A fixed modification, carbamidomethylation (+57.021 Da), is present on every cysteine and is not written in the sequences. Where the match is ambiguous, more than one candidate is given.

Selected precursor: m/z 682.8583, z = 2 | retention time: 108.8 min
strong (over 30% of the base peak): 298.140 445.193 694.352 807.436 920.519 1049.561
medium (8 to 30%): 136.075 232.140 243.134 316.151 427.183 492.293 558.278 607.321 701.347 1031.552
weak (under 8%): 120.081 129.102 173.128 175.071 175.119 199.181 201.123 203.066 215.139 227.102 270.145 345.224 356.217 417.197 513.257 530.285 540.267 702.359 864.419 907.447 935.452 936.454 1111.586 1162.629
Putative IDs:
#1 DSIELISDFLGR [0.99]
Mods: none | Chemical formula: C60H97N15O21 | Theoretical neutral mass: 1363.6983 Da | Bond coverage: 10 of 11 | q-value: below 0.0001 | From protein: Peptidase M3A/M3B catalytic domain-containing protein (KIW84_052828, A0A9D5AHY9) | Protein positions: 681-692 | Protein's organism: Pisum sativum | Precursor neutral mass: 1363.702 Da | Residues whose order the peaks leave open: D1-S2
Matched peaks: y1 175.119, y2 232.140, y3 345.224, y4 492.293, y5 607.321, y6 694.352, y7 807.436, y8 920.519, y9 1049.561, b2 203.066, b3 316.151, b4 445.193, b5 558.278, y9-18 1031.552, b3-18 298.140, b4-18 427.183, b5-18 540.267, a2 175.071, a4 417.197, a5 530.285, int(SI-28) 173.128, int(SI) 201.123, int(IE-28) 215.139, int(IE) 243.134, int(IEL) 356.217, immonium F 120.081

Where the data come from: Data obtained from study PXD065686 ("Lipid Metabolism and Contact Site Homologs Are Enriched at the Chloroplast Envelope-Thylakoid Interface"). The sample under study is from Lathyrus oleraceus. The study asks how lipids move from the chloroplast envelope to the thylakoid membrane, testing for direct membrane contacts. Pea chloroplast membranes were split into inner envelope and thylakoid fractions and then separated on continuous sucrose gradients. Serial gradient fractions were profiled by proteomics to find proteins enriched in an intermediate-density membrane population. Sample details: material: chloroplast membrane fraction; extract: sucrose gradient membrane fraction, in-gel tryptic digest. enzyme=trypsin. Data were collected on Orbitrap Eclipse.